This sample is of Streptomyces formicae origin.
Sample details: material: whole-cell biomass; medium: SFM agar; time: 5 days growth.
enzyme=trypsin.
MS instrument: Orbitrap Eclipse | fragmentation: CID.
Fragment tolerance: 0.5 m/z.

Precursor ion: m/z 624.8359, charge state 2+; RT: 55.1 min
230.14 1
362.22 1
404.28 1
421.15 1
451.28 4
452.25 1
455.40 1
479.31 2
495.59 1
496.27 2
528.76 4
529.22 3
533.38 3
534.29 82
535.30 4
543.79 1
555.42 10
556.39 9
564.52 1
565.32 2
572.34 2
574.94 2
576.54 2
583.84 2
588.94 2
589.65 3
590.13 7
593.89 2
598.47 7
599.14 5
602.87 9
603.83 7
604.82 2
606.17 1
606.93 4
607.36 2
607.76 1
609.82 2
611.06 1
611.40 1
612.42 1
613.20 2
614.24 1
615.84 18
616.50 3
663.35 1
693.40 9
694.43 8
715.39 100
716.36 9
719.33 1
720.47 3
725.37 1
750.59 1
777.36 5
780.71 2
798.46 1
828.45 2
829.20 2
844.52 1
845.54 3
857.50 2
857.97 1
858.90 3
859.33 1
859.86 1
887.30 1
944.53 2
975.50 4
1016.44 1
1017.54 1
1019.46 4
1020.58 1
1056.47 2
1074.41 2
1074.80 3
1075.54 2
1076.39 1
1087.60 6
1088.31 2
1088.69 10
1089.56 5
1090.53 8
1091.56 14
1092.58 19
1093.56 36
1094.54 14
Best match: [TMTpro]-GGDWGPTVR
Match confidence: 98%
Also possible: none close
Modifications: a TMTpro tag on the N-terminus; Chemical formula: C49[13C]7H86N14[15N]2O16; Matched intensity: 44%; Backbone bonds with an ion: 5 of 8; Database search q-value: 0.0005; Source protein: Malto-oligosyltrehalose synthase (KY5_6309c, A0A291QIH6); Position in protein: 328-336; Precursor neutral mass: 1247.657 Da; Order not fixed by the main ion series: G1-D3, P6-T7
Identified fragments: 529.22 [y5], 715.39 [y6], 534.29 [b3], 720.47 [b4], 777.36 [b5], 975.50 [b7], 1074.41 [b8], 615.84 [p-H2O 2+], 535.30 [b3 iso1], 716.36 [y6 iso1]